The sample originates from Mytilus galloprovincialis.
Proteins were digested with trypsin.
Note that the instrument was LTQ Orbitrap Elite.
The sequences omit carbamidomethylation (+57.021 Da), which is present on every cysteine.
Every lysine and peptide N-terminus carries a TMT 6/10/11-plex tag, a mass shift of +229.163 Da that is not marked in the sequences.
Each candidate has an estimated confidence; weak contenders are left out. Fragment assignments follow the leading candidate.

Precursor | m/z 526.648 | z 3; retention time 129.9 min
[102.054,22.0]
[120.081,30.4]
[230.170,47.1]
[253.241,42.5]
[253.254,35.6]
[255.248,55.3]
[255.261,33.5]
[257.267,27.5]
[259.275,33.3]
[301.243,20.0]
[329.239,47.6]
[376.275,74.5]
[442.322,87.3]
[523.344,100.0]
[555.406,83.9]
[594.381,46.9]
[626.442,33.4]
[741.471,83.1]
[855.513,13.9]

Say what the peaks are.
- 523.344: y2
- 442.322: b2
- 555.406: b3
- 741.471: b5
- 376.275: y1
- 329.239: b1
- 230.170: cleaved tag
- 594.381: y3
- 626.442: b4
- 120.081: immonium F
- 102.054: immonium E
- 301.243: a1
- 855.513: b6

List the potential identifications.
VLLADNEAFK 99%